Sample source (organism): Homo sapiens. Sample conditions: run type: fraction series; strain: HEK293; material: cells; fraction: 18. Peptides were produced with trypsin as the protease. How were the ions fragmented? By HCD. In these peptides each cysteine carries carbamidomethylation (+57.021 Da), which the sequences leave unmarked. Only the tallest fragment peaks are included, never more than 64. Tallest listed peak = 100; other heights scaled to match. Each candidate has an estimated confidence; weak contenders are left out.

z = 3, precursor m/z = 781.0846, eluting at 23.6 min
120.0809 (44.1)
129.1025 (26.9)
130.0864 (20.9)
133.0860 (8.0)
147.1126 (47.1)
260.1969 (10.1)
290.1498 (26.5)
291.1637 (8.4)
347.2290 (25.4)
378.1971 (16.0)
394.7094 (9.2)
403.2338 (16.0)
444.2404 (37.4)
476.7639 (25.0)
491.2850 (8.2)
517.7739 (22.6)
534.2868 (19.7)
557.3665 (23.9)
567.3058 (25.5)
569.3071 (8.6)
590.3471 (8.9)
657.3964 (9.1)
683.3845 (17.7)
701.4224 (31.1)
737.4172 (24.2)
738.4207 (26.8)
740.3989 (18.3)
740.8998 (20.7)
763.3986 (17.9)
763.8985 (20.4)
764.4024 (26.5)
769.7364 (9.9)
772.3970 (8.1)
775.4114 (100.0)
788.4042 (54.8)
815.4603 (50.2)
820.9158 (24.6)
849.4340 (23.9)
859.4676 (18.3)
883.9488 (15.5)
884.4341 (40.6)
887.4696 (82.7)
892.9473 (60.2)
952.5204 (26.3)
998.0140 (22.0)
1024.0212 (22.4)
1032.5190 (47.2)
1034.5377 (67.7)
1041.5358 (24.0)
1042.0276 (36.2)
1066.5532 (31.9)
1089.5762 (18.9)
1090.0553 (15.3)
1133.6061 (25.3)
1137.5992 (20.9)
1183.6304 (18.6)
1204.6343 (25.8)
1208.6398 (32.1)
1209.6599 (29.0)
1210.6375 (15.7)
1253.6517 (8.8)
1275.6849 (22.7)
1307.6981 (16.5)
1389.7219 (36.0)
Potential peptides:
- RFIQENVFVAANHNGSPLSIK - confident, 99%
Molecular formula: C105H165N31O30; Explained intensity: 75%; Bond coverage: 14 of 20; Species: Homo sapiens; Neutral mass: 2340.232 Da
Interpreted peaks:
120.0809 (44.1) <immonium F>
129.1025 (26.9) <y1-H2O>
130.0864 (20.9) <y1-NH3>
133.0860 (8.0) <unknown>
147.1126 (47.1) <y1>
260.1969 (10.1) <y2>
290.1498 (26.5) <unknown>
291.1637 (8.4) <unknown>
347.2290 (25.4) <y3>
378.1971 (16.0) <unknown>
394.7094 (9.2) <b6²⁺>
403.2338 (16.0) <unknown>
444.2404 (37.4) <b7²⁺>
476.7639 (25.0) <y9²⁺>
491.2850 (8.2) <unknown>
517.7739 (22.6) <b8²⁺>
534.2868 (19.7) <unknown>
557.3665 (23.9) <y5>
567.3058 (25.5) <b9²⁺>
569.3071 (8.6) <y11²⁺>
590.3471 (8.9) <unknown>
657.3964 (9.1) <unknown>
683.3845 (17.7) <unknown>
701.4224 (31.1) <y7>
737.4172 (24.2) <unknown>
738.4207 (26.8) <unknown>
740.3989 (18.3) <unknown>
740.8998 (20.7) <unknown>
763.3986 (17.9) <unknown>
763.8985 (20.4) <b13²⁺>
764.4024 (26.5) <b13²⁺ M+1>
769.7364 (9.9) <unknown>
772.3970 (8.1) <unknown>
775.4114 (100.0) <p-NH3³⁺>
788.4042 (54.8) <b6>
815.4603 (50.2) <y8>
820.9158 (24.6) <b14²⁺>
849.4340 (23.9) <b15²⁺>
859.4676 (18.3) <unknown>
883.9488 (15.5) <b16-H2O²⁺>
884.4341 (40.6) <b16-NH3²⁺>
887.4696 (82.7) <b7>
892.9473 (60.2) <b16²⁺>
952.5204 (26.3) <y9>
998.0140 (22.0) <b18²⁺>
1024.0212 (22.4) <unknown>
1032.5190 (47.2) <b19-H2O²⁺>
1034.5377 (67.7) <b8>
1041.5358 (24.0) <b19²⁺>
1042.0276 (36.2) <unknown>
1066.5532 (31.9) <y10>
1089.5762 (18.9) <b20-NH3²⁺>
1090.0553 (15.3) <unknown>
1133.6061 (25.3) <b9>
1137.5992 (20.9) <y11>
1183.6304 (18.6) <unknown>
1204.6343 (25.8) <b10>
1208.6398 (32.1) <y12>
1209.6599 (29.0) <unknown>
1210.6375 (15.7) <unknown>
1253.6517 (8.8) <unknown>
1275.6849 (22.7) <b11>
1307.6981 (16.5) <y13>
1389.7219 (36.0) <b12>